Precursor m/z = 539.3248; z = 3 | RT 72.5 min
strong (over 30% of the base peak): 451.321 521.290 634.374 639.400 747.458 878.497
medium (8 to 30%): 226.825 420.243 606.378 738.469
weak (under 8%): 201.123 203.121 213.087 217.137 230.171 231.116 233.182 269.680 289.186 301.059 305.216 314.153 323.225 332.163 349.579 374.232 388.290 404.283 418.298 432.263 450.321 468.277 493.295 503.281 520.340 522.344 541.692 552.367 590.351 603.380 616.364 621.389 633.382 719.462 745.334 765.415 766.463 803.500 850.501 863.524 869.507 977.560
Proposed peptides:
- [TMTpro]-DTILMVTSK[TMTpro] (99%)
Molecular formula: C59[13C]14H128N12[15N]4O21S; Theoretical neutral mass: 1614.9512 Da; Cleavages seen: 8 of 8; Species: Bdellovibrio bacteriovorus
Annotated peaks: internal-VT (201.123); internal-MV-CO (203.121); internal-MV (231.116); y_2++ (269.680); tag ion (305.216); internal-MVT-H2O (314.153); internal-MVT (332.163); b_1 (420.243); y_1 (451.321); a_2 (493.295); b_2-H2O (503.281); y_2-H2O (520.340); b_2 (521.290); y_8-NH3++ (590.351); a_3 (606.378); b_3-H2O (616.364); y_3-H2O (621.389); b_3 (634.374); y_3 (639.400); a_4 (719.462); y_4 (738.469); b_4 (747.458); a_5 (850.501); y_5 (869.507); b_5 (878.497); b_6 (977.560)

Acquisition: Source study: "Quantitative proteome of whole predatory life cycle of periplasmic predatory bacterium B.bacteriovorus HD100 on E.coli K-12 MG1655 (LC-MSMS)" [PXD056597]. The origin of the sample is Bdellovibrio bacteriovorus HD100. Recorded for this sample: strain: HD100 and K-12 MG1655; material: cell pellet; genotype: wild type; medium: Ca/HEPES buffer. Protease: trypsin. Acquired on Orbitrap Fusion Lumos.